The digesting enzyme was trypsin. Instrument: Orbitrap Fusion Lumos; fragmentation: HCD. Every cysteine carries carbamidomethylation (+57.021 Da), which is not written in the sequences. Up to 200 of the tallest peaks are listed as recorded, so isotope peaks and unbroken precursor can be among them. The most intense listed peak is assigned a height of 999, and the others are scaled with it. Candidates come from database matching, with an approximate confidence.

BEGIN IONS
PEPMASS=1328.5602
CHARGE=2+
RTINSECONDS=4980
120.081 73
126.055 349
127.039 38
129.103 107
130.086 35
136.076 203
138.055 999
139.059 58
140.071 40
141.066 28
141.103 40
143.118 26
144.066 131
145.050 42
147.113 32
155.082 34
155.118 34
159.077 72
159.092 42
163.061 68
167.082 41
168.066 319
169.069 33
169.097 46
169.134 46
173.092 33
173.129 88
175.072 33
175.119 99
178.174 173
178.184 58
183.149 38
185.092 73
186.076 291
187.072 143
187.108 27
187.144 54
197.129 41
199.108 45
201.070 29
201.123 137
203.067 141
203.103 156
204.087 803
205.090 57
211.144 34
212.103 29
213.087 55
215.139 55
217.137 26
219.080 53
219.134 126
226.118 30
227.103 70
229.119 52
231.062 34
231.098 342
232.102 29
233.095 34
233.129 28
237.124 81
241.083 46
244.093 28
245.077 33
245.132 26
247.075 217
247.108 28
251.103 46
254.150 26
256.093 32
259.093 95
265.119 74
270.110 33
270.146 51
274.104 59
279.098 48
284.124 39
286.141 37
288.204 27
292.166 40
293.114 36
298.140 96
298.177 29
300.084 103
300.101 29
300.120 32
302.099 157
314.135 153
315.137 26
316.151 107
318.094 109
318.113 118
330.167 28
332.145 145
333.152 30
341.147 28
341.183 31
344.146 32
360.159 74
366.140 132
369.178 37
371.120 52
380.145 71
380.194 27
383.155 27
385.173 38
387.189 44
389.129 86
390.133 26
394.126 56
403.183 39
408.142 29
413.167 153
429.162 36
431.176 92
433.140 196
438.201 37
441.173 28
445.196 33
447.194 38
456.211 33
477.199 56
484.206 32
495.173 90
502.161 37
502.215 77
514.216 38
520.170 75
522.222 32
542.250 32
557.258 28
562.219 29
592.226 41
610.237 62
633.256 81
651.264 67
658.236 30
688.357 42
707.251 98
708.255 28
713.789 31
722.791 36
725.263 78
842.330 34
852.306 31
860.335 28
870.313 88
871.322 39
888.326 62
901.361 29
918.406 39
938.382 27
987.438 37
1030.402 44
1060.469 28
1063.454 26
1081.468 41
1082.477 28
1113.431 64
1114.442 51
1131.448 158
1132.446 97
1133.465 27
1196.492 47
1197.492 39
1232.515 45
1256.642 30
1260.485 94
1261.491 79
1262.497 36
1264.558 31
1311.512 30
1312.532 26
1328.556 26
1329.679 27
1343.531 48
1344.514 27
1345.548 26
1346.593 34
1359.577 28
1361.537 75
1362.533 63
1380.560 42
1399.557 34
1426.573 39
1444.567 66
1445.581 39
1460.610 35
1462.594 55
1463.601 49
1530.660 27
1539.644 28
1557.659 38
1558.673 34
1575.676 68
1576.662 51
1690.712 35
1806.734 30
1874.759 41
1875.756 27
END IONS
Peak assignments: 231.098 (b2+), 136.076 (immonium Y), 433.140 (int. MDAD), 1131.448 (b9+), 302.099 (int. DAD), 203.103 (a2+), 314.135 (b3-H2O+), 332.145 (b3+), 201.123 (y2-H2O+), 219.134 (y2+), 318.113 (int. MDA), 318.094 (int. DDS), 316.151 (y3-H2O+), 300.084 (int. DDS-H2O), 707.251 (b6-H2O+), 1132.446 (b9+ 13C), 1260.485 (b10+), 431.176 (int. IDDS), 495.173 (int. TYDD), 870.313 (b7-H2O+), 389.129 (int. DADS), 633.256 (y6-H2O+), 1261.491 (b10+ 13C), 725.263 (b6+), 502.215 (y5-H2O+), 1361.537 (b11+), 360.159 (int. IMD), 380.145 (int. TYD), 1575.676 (b13+), 651.264 (y6+), 1444.567 (b12-H2O+), 1113.431 (b9-H2O+), 1362.533 (b11+ 13C), 888.326 (b7+), 610.237 (b5+), 274.104 (int. ADS), 394.126 (int. YDD), 477.199 (b4-H2O+), 213.087 (b2-H2O+), 1462.594 (b12+), 1114.442 (b9-H2O+ 13C), 1463.601 (b12+ 13C), 1343.531 (b11-H2O+), 387.189 (y4-H2O+), 1874.759 (b16-H2O+), 592.226 (b5-H2O+), 871.322 (b7-H2O+ 13C), 1445.581 (b12-H2O+ 13C), 1557.659 (b13-H2O+), 447.194 (int. DSIM), 1262.497 (b10+ 13C2), 722.791 (b12-H2O++), 1690.712 (b14+), 1558.673 (b13-H2O+ 13C), 445.196 (int. TIDD), 344.146 (int. IDD), 522.222 (int. DDYK), 256.093 (int. ADS-H2O), 333.152 (b3+ 13C), 232.102 (b2+ 13C), 708.255 (b6-H2O+ 13C), 860.335 (a7+), 330.167 (int. TID), 1344.514 (b11-NH3+), 1875.756 (b16-H2O+ 13C), 315.137 (b3-H2O+ 13C), 1328.556 (prec++), 390.133 (int. DADS 13C)
Candidates, best first:
1) TETYDDYKDETTIDDSIMDADSL (99%)
Mass error: +5.8 ppm
Intensity explained: 37%
Bonds covered: 13 of 22
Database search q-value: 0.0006
Order taken from the database: T1-E2, Y4-D5, K8-D9, D15-I17, M18-D21, S22-L23